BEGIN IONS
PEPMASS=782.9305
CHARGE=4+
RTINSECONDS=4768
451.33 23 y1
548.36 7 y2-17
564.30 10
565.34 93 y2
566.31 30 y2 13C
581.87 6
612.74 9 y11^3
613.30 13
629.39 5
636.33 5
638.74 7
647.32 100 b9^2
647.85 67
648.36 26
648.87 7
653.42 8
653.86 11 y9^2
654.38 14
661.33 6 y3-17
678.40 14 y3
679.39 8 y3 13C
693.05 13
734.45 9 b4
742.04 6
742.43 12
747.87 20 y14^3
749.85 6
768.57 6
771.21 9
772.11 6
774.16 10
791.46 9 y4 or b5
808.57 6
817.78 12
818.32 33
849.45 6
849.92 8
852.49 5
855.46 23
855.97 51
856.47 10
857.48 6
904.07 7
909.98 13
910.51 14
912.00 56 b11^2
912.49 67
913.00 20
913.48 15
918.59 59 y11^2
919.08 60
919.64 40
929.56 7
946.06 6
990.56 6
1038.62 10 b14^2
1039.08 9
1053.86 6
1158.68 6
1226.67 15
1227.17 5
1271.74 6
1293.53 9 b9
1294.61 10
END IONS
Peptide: (tmtpro)-QATEGPC(cam)NMPK(tmtpro)PGVFDLINK(tmtpro) (0.90)
Mods: a TMTpro tag on the N-terminus, carbamidomethylation on C7, a TMTpro tag on K11 and a TMTpro tag on K20
Chemical formula: C120[13C]21H229N29[15N]6O39S2
Calculated mass: 3127.6980 Da
Error: -1.6 ppm
Protein: Enoyl-CoA delta isomerase 2 (ECI2, O75521)
Species: Homo sapiens
Observed mass: 3127.693 Da

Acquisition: Origin (species): Homo sapiens. The sample: material: cultured cells; mixed conditions: mesothelioma patient-derived cell lines 7T, 8T, 13T and healthy primary control cells. Digestion protease: trypsin. Spectra were recorded on Orbitrap Fusion Lumos using CID fragmentation. Fragment masses are of low resolution, good to about 0.5 m/z.